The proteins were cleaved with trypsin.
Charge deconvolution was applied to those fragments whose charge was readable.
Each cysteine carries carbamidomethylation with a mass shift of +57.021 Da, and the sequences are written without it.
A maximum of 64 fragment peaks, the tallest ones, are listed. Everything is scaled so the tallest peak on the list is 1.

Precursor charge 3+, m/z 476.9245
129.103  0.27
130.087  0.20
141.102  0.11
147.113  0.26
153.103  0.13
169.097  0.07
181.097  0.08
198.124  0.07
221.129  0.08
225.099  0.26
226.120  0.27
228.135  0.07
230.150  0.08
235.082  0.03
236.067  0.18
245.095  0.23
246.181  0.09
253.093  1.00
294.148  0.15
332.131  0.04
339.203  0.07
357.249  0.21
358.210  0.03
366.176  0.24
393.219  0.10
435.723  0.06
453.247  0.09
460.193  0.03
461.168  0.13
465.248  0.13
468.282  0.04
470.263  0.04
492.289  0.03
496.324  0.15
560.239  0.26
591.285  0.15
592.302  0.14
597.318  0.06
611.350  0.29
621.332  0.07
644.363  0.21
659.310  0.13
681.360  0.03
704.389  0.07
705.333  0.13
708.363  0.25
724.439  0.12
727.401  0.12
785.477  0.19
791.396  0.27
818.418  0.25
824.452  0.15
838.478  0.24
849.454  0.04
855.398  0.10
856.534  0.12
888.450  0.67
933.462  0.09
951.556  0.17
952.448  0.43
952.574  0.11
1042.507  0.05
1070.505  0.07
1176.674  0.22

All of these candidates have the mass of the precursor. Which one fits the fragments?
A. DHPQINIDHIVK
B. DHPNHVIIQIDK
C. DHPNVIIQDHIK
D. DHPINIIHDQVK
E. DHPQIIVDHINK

Candidate A, DHPQINIDHIVK.

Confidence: high
Peaks accounted for: 129.103 is y1-H2O | 130.087 is y1-NH3 | 147.113 is y1 | 225.099 is a2 | 235.082 is b2-H2O | 246.181 is y2 | 253.093 is b2 | 332.131 is b3-H2O | 339.203 is PQI internal | 366.176 is IDH internal | 453.247 is PQIN internal | 460.193 is b4-H2O | 465.248 is DHIV internal | 496.324 is y4 | 591.285 is b5 | 592.302 is b10^2 | 611.350 is y5 | 681.360 is PQINID internal | 705.333 is b6 | 724.439 is y6 | 818.418 is b7 | 838.478 is y7 | 951.556 is y8 | 1042.507 is a9 | 1070.505 is b9 | 1176.674 is y10